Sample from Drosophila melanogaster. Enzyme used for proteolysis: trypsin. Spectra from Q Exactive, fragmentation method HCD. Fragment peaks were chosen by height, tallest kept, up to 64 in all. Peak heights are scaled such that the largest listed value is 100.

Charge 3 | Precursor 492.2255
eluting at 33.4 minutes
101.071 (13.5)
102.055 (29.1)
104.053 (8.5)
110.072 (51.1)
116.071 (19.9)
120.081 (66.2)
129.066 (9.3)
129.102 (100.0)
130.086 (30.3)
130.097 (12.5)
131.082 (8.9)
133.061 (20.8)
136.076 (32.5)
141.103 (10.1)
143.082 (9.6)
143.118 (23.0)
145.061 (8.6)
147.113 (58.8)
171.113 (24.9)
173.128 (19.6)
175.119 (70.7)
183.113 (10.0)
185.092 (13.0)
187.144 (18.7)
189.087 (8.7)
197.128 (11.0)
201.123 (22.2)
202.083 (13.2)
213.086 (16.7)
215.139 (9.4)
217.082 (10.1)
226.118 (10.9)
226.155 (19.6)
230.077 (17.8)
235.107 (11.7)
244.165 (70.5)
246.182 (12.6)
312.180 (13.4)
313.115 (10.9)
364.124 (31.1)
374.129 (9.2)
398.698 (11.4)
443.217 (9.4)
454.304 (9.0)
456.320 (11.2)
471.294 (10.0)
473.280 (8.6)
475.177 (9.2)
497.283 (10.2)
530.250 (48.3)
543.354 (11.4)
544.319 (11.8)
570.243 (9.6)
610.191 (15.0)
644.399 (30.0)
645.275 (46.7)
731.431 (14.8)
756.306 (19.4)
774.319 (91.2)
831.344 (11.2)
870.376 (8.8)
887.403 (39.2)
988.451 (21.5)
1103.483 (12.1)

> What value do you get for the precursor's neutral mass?
The expression (m/z − 1.00728) × 3 evaluates to 1473.655 Da.

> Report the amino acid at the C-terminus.
R = arginine.

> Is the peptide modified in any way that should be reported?
No, there is none to report.

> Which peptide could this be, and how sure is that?
* IGSNDTIEDSMHR | almost certain, 99%

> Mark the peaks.
102.055 is immonium E, 104.053 is immonium M, 110.072 is immonium H, 143.118 is a2, 171.113 is b2, 175.119 is y1, 312.180 is y2, 374.129 is GSND internal, 443.217 is y3, 530.250 is y4, 645.275 is y5, 756.306 is y6-H2O, 774.319 is y6, 870.376 is y7-NH3, 887.403 is y7, 988.451 is y8, 1103.483 is y9